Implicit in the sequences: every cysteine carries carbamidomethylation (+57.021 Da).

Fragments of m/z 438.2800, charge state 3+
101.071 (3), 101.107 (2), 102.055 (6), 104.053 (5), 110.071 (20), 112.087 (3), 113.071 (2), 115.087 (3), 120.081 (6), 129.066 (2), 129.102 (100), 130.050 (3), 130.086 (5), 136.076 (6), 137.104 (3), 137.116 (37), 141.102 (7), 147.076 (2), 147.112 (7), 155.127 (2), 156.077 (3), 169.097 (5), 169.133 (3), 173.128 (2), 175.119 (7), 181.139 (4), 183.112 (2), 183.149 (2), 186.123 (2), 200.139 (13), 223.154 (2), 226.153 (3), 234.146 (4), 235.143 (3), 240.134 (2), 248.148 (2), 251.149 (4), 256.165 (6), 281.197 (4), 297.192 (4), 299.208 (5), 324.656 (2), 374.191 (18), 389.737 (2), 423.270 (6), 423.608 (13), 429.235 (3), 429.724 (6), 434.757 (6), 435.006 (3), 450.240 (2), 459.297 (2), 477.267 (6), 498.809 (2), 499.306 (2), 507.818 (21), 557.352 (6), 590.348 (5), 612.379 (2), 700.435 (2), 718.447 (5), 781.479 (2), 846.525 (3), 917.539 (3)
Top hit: AKVPAKKITAASK
Match confidence: 99%
Alternative assignments: none close
Formula: C59H109N17O16 | Calculated mass: 1311.8238 Da | Precursor error: -4.3 ppm | Backbone bonds with an ion: 9 of 12 | Observed mass: 1311.818 Da
Labelled peaks: y(1) +K 147.112; y(2) +S 234.146; y(5) +TAA 477.267; y(6) +I 590.348; y(7) +K 718.447; y(8) +K 846.525; y(9)++ +A 459.297; y(10)++ +P 507.818; y(11)++ +V 557.352; b(2) +AK 200.139; b(3) +V 299.208; y(1)-H2O 129.102; y(1)-NH3 130.086; y(7)-H2O 700.435; y(10)-H2O++ 498.809; y(10)-NH3++ 499.306; b(2)-NH3 183.112; b(3)-H2O 281.197; b(3)-H2O++ 141.102; internal PAK 297.192; K immonium 101.107

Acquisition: The sample was sourced from Homo sapiens. Experimental condition: material: cell lysate; method: SILAC, Q Exactive; silac pair: MCF-10A vs MCF-7. How were the ions fragmented? By HCD.